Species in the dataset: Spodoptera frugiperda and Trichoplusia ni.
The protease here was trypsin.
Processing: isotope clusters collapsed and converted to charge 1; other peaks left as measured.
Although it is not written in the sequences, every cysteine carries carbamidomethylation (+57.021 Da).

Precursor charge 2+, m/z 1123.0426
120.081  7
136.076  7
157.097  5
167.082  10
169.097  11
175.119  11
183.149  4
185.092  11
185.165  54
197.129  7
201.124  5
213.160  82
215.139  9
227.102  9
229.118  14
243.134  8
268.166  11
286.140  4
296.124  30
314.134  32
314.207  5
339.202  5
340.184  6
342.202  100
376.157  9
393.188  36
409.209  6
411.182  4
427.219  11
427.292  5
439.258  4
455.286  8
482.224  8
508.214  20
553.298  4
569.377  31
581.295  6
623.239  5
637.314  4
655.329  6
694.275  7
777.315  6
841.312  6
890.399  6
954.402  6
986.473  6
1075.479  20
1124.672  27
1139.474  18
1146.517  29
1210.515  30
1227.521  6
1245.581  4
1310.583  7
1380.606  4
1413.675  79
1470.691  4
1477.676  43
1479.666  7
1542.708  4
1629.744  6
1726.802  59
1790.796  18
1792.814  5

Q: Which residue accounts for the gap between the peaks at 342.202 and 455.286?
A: Delta = 113.084; match: leucine or isoleucine (L/I) (residue mass 113.084).

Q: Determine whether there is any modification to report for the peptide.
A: Yes (oxidation on M15 and dioxidation on W19).

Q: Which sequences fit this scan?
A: IVELPSEPAVAGQLM(+15.99)ADDW(+31.99)R (very likely, 90%)

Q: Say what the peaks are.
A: b3 342.20, b2 213.16, y13-CH4SO 1413.68, y16-CH4SO 1726.80, a2 185.17, y13 1477.68, y2 393.19, int PSE 314.13, y10 1210.52, int PSE-H2O 296.12, y10-CH4SO 1146.52, y9-CH4SO 1075.48, y3 508.21, y9 1139.47, y16 1790.80, int VE 229.12, int PAV 268.17, int PA 169.10, int ELPS 427.22, int PS 185.09, y1 175.12, int PS-H2O 167.08, int EP 227.10, int EL-CO 215.14, y2-NH3 376.16, int EL 243.13, int PSEPA 482.22, b4 455.29, y5 694.28, y6 841.31, y6-CH4SO 777.32, y7-CH4SO 890.40, y15-CH4SO 1629.74, int PSEPAV 581.30, int ELP 340.18, y7 954.40, int PAVA 339.20, int VE-CO 201.12, a3 314.21, a4 427.29, y4 623.24, int PS-CO 157.10, y11-CH4SO 1245.58, y14-CH4SO 1542.71, int VELP 439.26, y12 1380.61